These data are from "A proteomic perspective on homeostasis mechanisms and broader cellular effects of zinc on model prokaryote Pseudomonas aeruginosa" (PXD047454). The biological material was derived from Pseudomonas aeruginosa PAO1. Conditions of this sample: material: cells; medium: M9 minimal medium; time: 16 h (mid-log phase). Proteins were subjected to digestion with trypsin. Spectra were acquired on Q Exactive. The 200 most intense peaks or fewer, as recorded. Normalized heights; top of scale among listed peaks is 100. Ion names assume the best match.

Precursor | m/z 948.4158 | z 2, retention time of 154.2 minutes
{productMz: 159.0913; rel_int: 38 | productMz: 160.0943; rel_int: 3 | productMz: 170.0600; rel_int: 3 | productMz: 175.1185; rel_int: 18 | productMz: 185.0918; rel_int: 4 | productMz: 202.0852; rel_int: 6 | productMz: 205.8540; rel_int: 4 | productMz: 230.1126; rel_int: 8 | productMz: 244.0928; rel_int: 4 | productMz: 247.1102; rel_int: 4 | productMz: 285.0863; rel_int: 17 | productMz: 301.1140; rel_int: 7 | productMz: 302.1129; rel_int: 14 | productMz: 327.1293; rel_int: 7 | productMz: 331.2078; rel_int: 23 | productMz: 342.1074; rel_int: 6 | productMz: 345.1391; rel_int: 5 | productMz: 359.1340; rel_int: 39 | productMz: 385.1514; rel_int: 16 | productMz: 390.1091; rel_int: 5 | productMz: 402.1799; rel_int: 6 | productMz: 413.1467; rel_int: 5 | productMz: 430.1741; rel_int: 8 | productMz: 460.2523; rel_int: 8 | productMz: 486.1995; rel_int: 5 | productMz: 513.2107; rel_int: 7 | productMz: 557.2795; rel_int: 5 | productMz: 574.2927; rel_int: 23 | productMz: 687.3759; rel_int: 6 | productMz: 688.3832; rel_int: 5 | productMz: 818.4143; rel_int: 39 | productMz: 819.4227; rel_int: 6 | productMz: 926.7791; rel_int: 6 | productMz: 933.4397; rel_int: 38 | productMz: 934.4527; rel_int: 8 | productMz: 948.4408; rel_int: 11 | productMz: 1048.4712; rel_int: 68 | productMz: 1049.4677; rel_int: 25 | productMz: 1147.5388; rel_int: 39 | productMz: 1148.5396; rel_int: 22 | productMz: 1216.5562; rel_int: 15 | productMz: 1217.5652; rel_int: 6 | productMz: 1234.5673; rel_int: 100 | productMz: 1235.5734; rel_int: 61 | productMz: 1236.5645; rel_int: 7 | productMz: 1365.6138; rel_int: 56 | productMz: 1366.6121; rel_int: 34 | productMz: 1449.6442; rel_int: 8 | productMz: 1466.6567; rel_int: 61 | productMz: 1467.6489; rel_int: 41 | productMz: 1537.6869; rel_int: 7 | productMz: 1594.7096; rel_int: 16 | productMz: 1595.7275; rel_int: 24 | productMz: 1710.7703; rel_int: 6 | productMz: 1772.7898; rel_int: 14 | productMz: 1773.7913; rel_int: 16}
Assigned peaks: 175.1185 y1, 331.2078 y3, 460.2523 y4, 574.2927 y5, 687.3759 y6, 818.4143 y7, 933.4397 y8, 1048.4712 y9, 1147.5388 y10, 1234.5673 y11, 1365.6138 y12, 1466.6567 y13, 1537.6869 y14, 1594.7096 y15, 302.1129 b2, 359.1340 b3, 430.1741 b4, 1216.5562 y11-H2O, 1449.6442 y13-NH3, 513.2107 b5-H2O, 230.1126 GAT internal, 244.0928 NE internal, 301.1140 NEG internal, 345.1391 DGAT internal, 159.0913 imm. W, 160.0943 imm. W isotope, 688.3832 y6 isotope, 819.4227 y7 isotope, 1049.4677 y9 isotope, 1148.5396 y10 isotope, 1217.5652 y11-H2O isotope, 1235.5734 y11 isotope, 1366.6121 y12 isotope, 1467.6489 y13 isotope
Candidate: WDGATMSVDDMINEGVR, almost certain, 99%
Modified residues: none; Elemental formula: C78H122N22O29S2; Calculated monoisotopic mass: 1894.8189 Da; Precursor error: -1.0 ppm; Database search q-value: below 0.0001; Species: Pseudomonas aeruginosa